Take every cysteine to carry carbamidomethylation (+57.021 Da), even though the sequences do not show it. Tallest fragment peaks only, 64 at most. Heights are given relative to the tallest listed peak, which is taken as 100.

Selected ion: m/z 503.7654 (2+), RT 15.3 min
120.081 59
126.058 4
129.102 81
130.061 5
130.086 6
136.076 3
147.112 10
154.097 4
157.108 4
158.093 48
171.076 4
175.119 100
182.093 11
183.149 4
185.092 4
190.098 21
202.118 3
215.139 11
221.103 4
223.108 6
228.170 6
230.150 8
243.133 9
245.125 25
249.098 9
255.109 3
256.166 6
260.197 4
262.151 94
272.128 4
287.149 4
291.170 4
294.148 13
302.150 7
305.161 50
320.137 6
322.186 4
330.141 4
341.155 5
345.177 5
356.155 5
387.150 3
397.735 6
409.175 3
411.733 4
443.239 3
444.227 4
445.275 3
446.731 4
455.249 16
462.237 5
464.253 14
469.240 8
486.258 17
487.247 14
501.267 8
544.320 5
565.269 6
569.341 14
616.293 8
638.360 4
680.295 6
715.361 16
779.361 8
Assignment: VKVN[+0.9840]GVDM[+15.9949]K (prob. 80%); something unlisted (prob. 20%)
Matched peaks: 129.102 y(1)-H2O, 715.361 y(7)-CH4SO, 294.148 y(2), 147.112 y(1), 779.361 y(7), 501.267 y(5)-CH4SO, 230.150 y(2)-CH4SO, 616.293 y(6)-CH4SO, 565.269 y(5), 680.295 y(6), 228.170 b(2), 130.086 y(1)-NH3, 345.177 y(3)-CH4SO, 291.170 b(6)-NH3++, 409.175 y(3)

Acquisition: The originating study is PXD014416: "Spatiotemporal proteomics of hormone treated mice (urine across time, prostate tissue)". Organism of origin: Mus musculus. Sample details: material: prostate; treatment: untreated; time: 8 weeks. Protease used: trypsin. The peptide ions were fragmented by HCD; the mass spectrometer was Q Exactive.